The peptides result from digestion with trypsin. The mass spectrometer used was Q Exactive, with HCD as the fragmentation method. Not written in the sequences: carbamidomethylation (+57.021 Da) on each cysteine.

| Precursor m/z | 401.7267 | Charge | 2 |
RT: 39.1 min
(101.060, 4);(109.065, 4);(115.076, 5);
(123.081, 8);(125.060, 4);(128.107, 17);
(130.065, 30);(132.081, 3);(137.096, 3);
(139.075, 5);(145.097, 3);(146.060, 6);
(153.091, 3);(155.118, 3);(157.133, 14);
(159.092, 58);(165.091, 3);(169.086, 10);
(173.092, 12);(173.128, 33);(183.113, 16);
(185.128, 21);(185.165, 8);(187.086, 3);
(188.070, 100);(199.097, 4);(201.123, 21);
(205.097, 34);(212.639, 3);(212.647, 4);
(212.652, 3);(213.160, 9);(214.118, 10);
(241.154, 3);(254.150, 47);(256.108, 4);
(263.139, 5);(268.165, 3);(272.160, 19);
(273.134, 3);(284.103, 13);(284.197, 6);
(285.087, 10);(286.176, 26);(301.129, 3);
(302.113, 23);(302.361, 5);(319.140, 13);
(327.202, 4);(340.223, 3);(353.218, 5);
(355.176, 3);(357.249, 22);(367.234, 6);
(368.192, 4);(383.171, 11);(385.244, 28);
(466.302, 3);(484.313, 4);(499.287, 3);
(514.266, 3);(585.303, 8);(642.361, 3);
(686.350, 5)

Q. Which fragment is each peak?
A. 159.092 (imm. W), 254.150 (b3-H2O), 205.097 (y1), 173.128 (a2), 385.244 (b4), 286.176 (internal TAL), 302.113 (y2-NH3), 357.249 (a4), 201.123 (b2), 185.128 (internal AL), 272.160 (b3), 183.113 (b2-H2O), 157.133 (internal AL-CO), 319.140 (y2), 173.092 (internal TA), 214.118 (internal VN), 213.160 (internal LV), 185.165 (internal LV-CO), 585.303 (y5-NH3), 367.234 (b4-H2O), 284.197 (internal ALV), 686.350 (y6-NH3), 327.202 (internal LVN), 484.313 (b5), 514.266 (y4-NH3), 145.097 (internal TA-CO), 466.302 (b5-H2O), 187.086 (y1-H2O), 268.165 (internal TAL-H2O), 301.129 (y2-H2O)

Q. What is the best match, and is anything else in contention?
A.
  VTALVNW, confident, 98%

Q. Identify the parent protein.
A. Chymotrypsinogen A (P00766, Bos taurus), residues 231 to 237.

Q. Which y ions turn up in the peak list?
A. y1 and y2.

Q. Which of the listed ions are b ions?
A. b2, b3, b4 and b5.